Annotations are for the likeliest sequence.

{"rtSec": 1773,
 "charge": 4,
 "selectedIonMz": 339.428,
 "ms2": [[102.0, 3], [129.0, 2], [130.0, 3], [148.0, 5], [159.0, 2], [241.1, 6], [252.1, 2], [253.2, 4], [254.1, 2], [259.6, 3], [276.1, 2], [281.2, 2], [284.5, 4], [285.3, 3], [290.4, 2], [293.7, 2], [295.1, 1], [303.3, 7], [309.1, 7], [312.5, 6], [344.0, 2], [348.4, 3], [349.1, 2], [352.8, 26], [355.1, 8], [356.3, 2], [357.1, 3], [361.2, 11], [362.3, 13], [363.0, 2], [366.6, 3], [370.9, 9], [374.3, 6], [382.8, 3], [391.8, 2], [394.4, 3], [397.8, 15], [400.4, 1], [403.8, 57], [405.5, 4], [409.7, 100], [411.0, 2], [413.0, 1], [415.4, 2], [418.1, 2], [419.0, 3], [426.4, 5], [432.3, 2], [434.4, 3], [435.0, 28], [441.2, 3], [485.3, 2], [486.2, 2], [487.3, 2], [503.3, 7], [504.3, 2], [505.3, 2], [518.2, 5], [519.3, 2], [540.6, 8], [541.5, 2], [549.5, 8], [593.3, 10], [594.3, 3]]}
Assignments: 148.0 y_1 +E | 432.3 y_3 +RK | 503.3 y_4 +A | 409.7 y_10 3+ | 361.2 b_6 2+ | 504.3 y_4 isotope
Candidate: KYRASDMARKE, probability 0.99
Share of listed intensity explained: 28%
Bonds covered: 5 of 10
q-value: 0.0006
Taxon: Schizosaccharomyces pombe
Stretches of unproven order: Y2-D6, R9-K10

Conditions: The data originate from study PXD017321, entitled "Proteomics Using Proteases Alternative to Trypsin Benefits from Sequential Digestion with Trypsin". organism=Schizosaccharomyces pombe OY26. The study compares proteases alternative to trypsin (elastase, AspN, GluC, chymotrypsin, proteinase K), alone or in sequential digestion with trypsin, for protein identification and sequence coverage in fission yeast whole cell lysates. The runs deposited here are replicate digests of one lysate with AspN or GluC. Sample details: strain: oy26; material: whole cell lysate; extract: in-gel digest with GluC. Proteins were digested with Glu-C. MS2 spectra: CID, acquired on LTQ Orbitrap Elite. Fragment m/z values are accurate only to about 0.5.